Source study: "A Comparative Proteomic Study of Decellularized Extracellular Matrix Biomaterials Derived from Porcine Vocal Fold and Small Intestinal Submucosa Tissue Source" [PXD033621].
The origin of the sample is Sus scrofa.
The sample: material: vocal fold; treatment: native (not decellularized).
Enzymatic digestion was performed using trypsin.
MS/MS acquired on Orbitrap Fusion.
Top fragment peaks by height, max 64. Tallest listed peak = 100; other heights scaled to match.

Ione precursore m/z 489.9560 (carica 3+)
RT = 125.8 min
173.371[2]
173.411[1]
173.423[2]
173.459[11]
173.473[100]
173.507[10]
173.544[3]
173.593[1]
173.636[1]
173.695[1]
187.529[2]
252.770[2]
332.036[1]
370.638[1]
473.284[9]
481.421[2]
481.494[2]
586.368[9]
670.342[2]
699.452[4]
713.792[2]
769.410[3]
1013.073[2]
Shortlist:
1. VGIEAAEVLLANLR	90%
Mods: none
Elemental formula: C65H114N18O20
Mass error: +0.3 ppm
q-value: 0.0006
Order not fixed by the main ion series: V1-E7, A11-R14
Fragment assignments: {"473.284": "y4", "586.368": "y5", "699.452": "y6", "670.342": "b7", "769.410": "b8"}